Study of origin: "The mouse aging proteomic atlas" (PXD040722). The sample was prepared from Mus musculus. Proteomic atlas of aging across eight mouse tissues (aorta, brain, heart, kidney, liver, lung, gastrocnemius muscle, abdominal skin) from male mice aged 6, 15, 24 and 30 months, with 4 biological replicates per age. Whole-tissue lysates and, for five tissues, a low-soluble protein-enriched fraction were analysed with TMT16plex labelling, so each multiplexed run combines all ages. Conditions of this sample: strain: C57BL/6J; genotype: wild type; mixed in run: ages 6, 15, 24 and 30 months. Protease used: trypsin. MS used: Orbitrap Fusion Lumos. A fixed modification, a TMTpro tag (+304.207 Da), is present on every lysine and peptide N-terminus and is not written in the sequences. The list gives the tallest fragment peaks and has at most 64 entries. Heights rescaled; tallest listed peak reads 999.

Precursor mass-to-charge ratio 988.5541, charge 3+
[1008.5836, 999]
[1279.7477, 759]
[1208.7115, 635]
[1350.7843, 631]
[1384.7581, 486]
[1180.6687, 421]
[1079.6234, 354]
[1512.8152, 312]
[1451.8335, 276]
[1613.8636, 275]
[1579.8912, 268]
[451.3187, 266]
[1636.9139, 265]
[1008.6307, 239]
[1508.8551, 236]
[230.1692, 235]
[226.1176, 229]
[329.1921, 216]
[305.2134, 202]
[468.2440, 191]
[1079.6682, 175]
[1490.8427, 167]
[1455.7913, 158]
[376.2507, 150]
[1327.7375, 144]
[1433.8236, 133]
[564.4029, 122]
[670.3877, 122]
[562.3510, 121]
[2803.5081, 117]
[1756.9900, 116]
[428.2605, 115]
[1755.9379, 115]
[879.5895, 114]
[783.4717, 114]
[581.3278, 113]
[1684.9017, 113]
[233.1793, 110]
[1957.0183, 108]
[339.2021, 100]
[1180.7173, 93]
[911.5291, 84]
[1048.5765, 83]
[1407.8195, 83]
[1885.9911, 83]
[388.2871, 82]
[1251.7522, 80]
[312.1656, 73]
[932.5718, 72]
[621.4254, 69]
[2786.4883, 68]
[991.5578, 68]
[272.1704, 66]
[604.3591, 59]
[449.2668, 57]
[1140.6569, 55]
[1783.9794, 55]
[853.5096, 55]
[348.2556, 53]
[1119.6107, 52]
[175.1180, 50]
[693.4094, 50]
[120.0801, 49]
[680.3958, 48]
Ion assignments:
175.12 y1
272.17 y2
329.19 y3
428.26 y4
670.39 y6
783.47 y7
911.53 y8
1008.58 y9
1079.62 y10
1180.67 y11
1327.74 y12
1384.76 y13
1455.79 y14
1512.82 y15
1613.86 y16
1684.90 y17
1755.94 y18
376.25 b1
879.59 b3
1008.63 b4
1079.67 b5
1208.71 b6
1279.75 b7
1350.78 b8
1451.83 b9
1508.86 b10
1579.89 b11
1636.91 b12
1783.98 b13
312.17 y3-NH3
991.56 y9-NH3
1433.82 b9-H2O
1490.84 b10-H2O
348.26 a1
1180.72 a6
1251.75 a7
226.12 int PQ
339.20 int PQI
468.24 int PQIE
581.33 int PQIEL
680.40 int PQIELV
120.08 imm(F)
305.21 tag ion
Best hit: AKAEAEAATGAGFTAPQIELVGPR
Match probability: 50%
Other contenders: AKAEAEAATGAGFTAPQLELVGPR, probability 50%
Leucine and isoleucine cannot be told apart here.
Measured neutral mass: 2962.640 Da